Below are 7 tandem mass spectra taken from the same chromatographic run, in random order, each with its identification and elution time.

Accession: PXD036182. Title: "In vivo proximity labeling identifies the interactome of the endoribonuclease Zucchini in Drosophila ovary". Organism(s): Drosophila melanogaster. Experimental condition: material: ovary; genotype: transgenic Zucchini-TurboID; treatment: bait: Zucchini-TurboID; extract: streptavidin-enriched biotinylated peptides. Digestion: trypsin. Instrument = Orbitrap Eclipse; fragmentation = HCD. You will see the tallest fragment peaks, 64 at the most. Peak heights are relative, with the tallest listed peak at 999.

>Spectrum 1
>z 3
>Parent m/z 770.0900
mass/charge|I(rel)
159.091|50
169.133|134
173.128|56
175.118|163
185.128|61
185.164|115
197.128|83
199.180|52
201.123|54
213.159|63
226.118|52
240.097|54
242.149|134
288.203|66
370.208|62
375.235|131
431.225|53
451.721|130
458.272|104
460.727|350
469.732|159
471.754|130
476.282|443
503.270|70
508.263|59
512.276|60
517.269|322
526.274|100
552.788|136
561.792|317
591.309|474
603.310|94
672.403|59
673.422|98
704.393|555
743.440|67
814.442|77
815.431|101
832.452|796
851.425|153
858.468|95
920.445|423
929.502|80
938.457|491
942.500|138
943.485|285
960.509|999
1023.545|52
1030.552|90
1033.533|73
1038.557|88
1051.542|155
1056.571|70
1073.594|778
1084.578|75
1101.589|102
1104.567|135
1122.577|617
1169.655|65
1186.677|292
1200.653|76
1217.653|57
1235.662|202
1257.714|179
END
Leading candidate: SGTGKTATFSIAILQQIDTSIR
Posterior probability: 0.99
Competing matches: none found
What each peak is: 960.509 -> y(8); 832.452 -> y(7); 1073.594 -> y(9); 1122.577 -> b(12); 704.393 -> y(6); 938.457 -> b(10); 591.309 -> y(5); 476.282 -> y(4); 920.445 -> b(10)-H2O; 460.727 -> b(10)-H2O++; 517.269 -> b(11)-H2O++; 561.792 -> b(12)++; 1186.677 -> y(10); 943.485 -> y(8)-NH3; 1235.662 -> b(13); 1257.714 -> y(11); 175.118 -> y(1); 469.732 -> b(10)++; 1051.542 -> b(11); 851.425 -> b(9); 942.500 -> y(8)-H2O; 552.788 -> b(12)-H2O++; 1104.567 -> b(12)-H2O; 242.149 -> LQ internal; 375.235 -> y(3); 471.754 -> y(8)-H2O++; 458.272 -> y(4)-H2O; 815.431 -> y(7)-NH3; 526.274 -> b(11)++; 603.310 -> b(7); 814.442 -> y(7)-H2O; 1033.533 -> b(11)-H2O; 1056.571 -> y(9)-NH3; 288.203 -> y(2); 1169.655 -> y(10)-NH3; 370.208 -> LQQ internal; 185.128 -> IA internal; 1217.653 -> b(13)-H2O; 173.128 -> SI-CO internal; 201.123 -> SI internal; 431.225 -> b(5); 1023.545 -> a(11)
RT (min): 63.7

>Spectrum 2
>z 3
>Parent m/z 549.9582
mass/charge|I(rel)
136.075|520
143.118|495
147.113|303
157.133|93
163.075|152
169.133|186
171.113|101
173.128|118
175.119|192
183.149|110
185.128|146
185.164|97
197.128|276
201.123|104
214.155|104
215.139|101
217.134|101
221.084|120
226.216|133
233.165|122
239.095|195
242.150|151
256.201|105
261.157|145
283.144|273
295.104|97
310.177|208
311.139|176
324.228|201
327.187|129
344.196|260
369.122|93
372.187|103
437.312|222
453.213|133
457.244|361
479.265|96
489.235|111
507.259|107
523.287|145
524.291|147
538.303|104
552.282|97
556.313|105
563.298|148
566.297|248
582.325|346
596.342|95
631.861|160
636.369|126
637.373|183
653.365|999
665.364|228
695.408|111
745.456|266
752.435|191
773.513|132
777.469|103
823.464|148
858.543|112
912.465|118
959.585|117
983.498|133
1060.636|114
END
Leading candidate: YFIAAVAC(+57.02)VPVFYK
Posterior probability: 0.99
Competing matches: none found
What each peak is: 653.365 -> y(5); 136.075 -> imm Y; 457.244 -> y(3); 147.113 -> y(1); 283.144 -> a(2); 344.196 -> PVF internal; 566.297 -> b(5); 665.364 -> b(6); 310.177 -> y(2); 752.435 -> y(6); 637.373 -> a(6); 311.139 -> b(2); 242.150 -> AAV internal; 983.498 -> y(8); 327.187 -> y(5)++; 912.465 -> y(7); 507.259 -> PVFY internal; 556.313 -> y(4); 538.303 -> y(4)-H2O
RT (min): 61.2

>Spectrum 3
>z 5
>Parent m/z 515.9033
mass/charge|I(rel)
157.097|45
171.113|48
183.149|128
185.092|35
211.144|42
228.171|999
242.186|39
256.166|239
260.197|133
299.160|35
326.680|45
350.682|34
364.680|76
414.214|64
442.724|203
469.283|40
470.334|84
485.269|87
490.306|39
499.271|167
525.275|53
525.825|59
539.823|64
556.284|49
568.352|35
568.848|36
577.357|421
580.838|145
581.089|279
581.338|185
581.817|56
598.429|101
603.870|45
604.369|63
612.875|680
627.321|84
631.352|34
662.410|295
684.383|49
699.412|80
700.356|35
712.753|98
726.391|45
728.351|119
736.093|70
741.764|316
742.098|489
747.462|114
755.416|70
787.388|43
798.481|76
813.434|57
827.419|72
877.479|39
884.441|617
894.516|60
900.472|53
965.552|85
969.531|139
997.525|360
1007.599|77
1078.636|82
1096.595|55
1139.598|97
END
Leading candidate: (+57.02)-VVPSANRAMVGIVAGGGRIDKPILK
Posterior probability: 0.85
Competing matches: none found
What each peak is: 228.171 -> a(2); 612.875 -> y(12)++; 742.098 -> y(22)+++ isotope; 577.357 -> y(11)++; 741.764 -> y(22)+++; 662.410 -> y(13)++; 256.166 -> b(2); 260.197 -> y(2); 183.149 -> PI-CO internal; 747.462 -> y(15)++; 598.429 -> y(5); 712.753 -> y(21)+++; 1139.598 -> b(11); 470.334 -> y(4); 604.369 -> y(12)-H2O++ isotope; 171.113 -> GI internal; 603.870 -> y(12)-H2O++; 157.097 -> b(1); 211.144 -> PI internal; 242.186 -> y(2)-H2O; 568.848 -> y(11)-NH3++; 568.352 -> y(11)-H2O++; 185.092 -> PS internal
RT (min): 32.2

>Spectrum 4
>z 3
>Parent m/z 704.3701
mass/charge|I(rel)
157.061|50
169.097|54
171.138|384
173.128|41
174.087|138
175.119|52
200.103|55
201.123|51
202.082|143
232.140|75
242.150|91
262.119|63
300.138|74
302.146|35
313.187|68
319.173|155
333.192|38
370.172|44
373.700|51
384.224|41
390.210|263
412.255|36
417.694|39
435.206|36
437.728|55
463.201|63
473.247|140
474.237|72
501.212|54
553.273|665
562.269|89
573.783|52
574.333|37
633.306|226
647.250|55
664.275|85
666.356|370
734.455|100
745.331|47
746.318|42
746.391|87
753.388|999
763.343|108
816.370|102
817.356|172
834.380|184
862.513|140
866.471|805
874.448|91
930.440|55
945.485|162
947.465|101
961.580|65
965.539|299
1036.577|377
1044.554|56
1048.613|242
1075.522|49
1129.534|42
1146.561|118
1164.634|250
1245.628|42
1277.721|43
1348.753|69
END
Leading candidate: NSPAMYVAIQAVLSLYASGR
Posterior probability: 0.99
Competing matches: none found
What each peak is: 753.388 -> y(7); 866.471 -> y(8); 553.273 -> y(5); 1036.577 -> y(10); 666.356 -> y(6); 965.539 -> y(9); 390.210 -> y(4); 1164.634 -> y(11); 633.306 -> PAMYVA internal; 834.380 -> b(8); 817.356 -> b(8)-NH3; 319.173 -> y(3); 202.082 -> b(2); 174.087 -> a(2); 1146.561 -> b(11); 763.343 -> b(7); 816.370 -> b(8)-H2O; 947.465 -> b(9); 242.150 -> IQ internal; 562.269 -> PAMYV internal; 664.275 -> b(6); 232.140 -> y(2); 300.138 -> PAM internal; 1348.753 -> y(13); 313.187 -> AIQ internal; 463.201 -> PAMY internal; 200.103 -> QA internal; 930.440 -> b(9)-NH3; 647.250 -> b(6)-NH3; 169.097 -> PA internal; 501.212 -> b(5); 175.119 -> y(1); 201.123 -> LS internal; 1075.522 -> b(10); 745.331 -> b(7)-H2O; 370.172 -> b(4); 1277.721 -> y(12); 1129.534 -> b(11)-NH3; 746.318 -> b(7)-NH3; 1245.628 -> b(12); 384.224 -> AIQA internal; 173.128 -> LS-CO internal; 412.255 -> VAIQ internal; 302.146 -> y(3)-NH3
RT (min): 92.1

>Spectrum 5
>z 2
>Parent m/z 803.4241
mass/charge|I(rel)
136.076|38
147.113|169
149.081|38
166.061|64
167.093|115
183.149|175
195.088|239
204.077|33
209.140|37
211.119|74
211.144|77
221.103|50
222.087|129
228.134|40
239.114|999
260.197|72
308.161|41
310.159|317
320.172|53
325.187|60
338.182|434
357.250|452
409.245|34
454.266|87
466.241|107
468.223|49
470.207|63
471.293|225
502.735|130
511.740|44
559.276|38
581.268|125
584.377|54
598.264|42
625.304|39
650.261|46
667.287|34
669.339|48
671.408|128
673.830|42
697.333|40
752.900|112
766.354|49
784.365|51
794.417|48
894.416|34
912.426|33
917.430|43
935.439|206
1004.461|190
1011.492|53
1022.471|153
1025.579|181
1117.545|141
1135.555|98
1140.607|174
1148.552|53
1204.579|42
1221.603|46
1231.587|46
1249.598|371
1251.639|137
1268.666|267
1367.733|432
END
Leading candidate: THVQDK(+226.08)SINPLK
Posterior probability: 0.90
Competing matches: none found
What each peak is: 239.114 -> b(2); 357.250 -> y(3); 338.182 -> b(3); 1367.733 -> y(10); 1249.598 -> b(9); 1268.666 -> y(9); 471.293 -> y(4); 935.439 -> b(6); 1004.461 -> b(7)-H2O; 1025.579 -> y(7); 183.149 -> PL-CO internal; 1140.607 -> y(8); 147.113 -> y(1); 1022.471 -> b(7); 1117.545 -> b(8)-H2O; 1251.639 -> y(9)-NH3; 502.735 -> b(7)-H2O++; 671.408 -> y(6); 581.268 -> b(5); 752.900 -> y(11)++; 466.241 -> b(4); 1135.555 -> b(8); 454.266 -> y(4)-NH3; 211.144 -> PL internal; 211.119 -> a(2); 260.197 -> y(2); 470.207 -> DK(+226.08) internal; 325.187 -> INP internal; 584.377 -> y(5); 320.172 -> b(3)-H2O; 221.103 -> b(2)-H2O; 468.223 -> b(6)++; 669.339 -> K(+226.08)SIN internal; 794.417 -> precursor-H2O++; 1221.603 -> a(9); 1231.587 -> b(9)-H2O; 511.740 -> b(7)++; 917.430 -> b(6)-H2O; 598.264 -> QDK(+226.08) internal; 673.830 -> b(10)++; 697.333 -> VQDK(+226.08) internal; 228.134 -> VQ internal; 625.304 -> b(9)++; 559.276 -> b(8)-H2O++
RT (min): 22.2

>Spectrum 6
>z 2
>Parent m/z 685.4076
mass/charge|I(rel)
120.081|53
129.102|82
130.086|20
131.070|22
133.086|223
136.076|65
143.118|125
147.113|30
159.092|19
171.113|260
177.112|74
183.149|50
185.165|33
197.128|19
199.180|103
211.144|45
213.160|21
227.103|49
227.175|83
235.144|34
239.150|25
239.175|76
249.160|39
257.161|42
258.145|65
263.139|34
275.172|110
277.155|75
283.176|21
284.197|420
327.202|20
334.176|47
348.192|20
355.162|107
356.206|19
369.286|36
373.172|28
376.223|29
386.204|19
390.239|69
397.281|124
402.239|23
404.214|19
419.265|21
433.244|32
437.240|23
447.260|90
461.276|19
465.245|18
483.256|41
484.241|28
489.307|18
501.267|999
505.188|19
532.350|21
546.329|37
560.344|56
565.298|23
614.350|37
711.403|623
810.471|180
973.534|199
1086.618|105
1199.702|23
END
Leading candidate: AVIIYVPIPQ(+0.98)QK
Posterior probability: 0.98
Competing matches: none found
What each peak is: 501.267 -> y(4); 711.403 -> y(6); 284.197 -> b(3); 171.113 -> b(2); 973.534 -> y(8); 810.471 -> y(7); 143.118 -> a(2); 397.281 -> b(4); 275.172 -> y(2); 355.162 -> PQ(+0.98)Q internal; 1086.618 -> y(9); 199.180 -> II-CO internal; 227.175 -> II internal; 129.102 -> y(1)-H2O; 277.155 -> IY internal; 390.239 -> IIY internal; 136.076 -> imm Y; 258.145 -> y(2)-NH3; 560.344 -> b(5); 183.149 -> PI-CO internal; 227.103 -> PQ(+0.98) internal; 211.144 -> PI internal; 257.161 -> y(2)-H2O; 483.256 -> y(4)-H2O; 249.160 -> IY-CO internal; 614.350 -> y(5); 369.286 -> a(4); 263.139 -> YV internal; 235.144 -> YV-CO internal; 185.165 -> VI-CO internal; 147.113 -> y(1); 376.223 -> IYV internal; 484.241 -> y(4)-NH3; 1199.702 -> y(10); 565.298 -> PIPQ(+0.98)Q internal; 437.240 -> PIPQ(+0.98) internal; 213.160 -> VI internal; 532.350 -> a(5); 130.086 -> y(1)-NH3; 386.204 -> y(3)-H2O; 197.128 -> VP internal; 404.214 -> y(3); 356.206 -> y(6)++; 489.307 -> VIIY internal
RT (min): 45.7

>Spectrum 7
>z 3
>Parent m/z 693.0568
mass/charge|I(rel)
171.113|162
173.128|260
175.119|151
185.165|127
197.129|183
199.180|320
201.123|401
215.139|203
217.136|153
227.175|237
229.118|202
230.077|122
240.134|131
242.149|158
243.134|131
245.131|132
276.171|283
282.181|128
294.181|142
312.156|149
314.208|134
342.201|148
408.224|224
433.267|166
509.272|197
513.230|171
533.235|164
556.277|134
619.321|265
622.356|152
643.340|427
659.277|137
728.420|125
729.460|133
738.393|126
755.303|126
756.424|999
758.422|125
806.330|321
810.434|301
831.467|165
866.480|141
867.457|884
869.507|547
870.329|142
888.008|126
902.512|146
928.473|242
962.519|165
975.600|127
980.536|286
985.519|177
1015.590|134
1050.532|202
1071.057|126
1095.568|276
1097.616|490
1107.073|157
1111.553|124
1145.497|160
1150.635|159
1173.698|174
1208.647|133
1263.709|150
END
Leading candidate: KAASGDLIIIDLGSTLTNFK
Posterior probability: 0.99
Competing matches: none found
What each peak is: 756.424 -> b(8); 867.457 -> y(8); 869.507 -> b(9); 1097.616 -> b(11); 643.340 -> b(7); 201.123 -> DL-CO internal; 199.180 -> LI-CO internal; 810.434 -> y(7); 980.536 -> y(9); 276.171 -> y(2)-H2O; 1095.568 -> y(10); 227.175 -> LI internal; 408.224 -> y(3); 215.139 -> TL internal; 229.118 -> DL internal; 509.272 -> y(4); 197.129 -> TL-H2O internal; 513.230 -> b(6)-NH3; 171.113 -> LG internal; 622.356 -> y(5); 342.201 -> DLI internal; 294.181 -> y(2); 1208.647 -> y(11)
RT (min): 72.9